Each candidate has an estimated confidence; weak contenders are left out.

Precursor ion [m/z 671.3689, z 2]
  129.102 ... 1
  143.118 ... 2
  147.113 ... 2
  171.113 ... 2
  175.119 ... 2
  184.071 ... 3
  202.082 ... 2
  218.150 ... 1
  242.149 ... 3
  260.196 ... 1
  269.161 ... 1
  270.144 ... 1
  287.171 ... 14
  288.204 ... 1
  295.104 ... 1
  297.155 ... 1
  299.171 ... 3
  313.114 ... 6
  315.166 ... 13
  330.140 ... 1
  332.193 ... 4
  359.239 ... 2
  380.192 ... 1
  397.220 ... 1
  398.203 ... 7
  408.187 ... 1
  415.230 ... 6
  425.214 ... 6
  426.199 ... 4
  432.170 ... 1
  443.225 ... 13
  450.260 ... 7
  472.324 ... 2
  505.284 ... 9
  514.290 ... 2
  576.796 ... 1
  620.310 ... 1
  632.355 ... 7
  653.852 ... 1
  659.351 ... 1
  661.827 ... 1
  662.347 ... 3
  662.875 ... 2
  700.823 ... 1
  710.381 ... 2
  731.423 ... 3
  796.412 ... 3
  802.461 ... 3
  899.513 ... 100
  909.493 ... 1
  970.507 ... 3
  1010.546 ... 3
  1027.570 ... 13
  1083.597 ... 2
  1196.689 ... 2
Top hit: GSGLQPAVC(cam)LAIR
Reliability: secure
Modified residues: carbamidomethylation on C9; Chemical formula: C57H100N18O17S; Precursor error: -0.2 ppm; Matched intensity: 77%; Precursor neutral mass: 1340.723 Da
Peak identities:
175.119: y1
288.204: y2
359.239: y3
472.324: y4
632.355: y5
731.423: y6
802.461: y7
899.513: y8
450.260: y8++
1027.570: y9
514.290: y9++
202.082: b3
315.166: b4
443.225: b5
710.381: b8
1010.546: y9-NH3
184.071: b3-H2O
297.155: b4-H2O
425.214: b5-H2O
426.199: b5-NH3
287.171: a4
415.230: a5
143.118: internal GL-CO
171.113: internal GL
242.149: internal LQ
299.171: internal GLQ

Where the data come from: Sample details: run type: standard. Fragmentation by HCD. Source: synthetic peptides.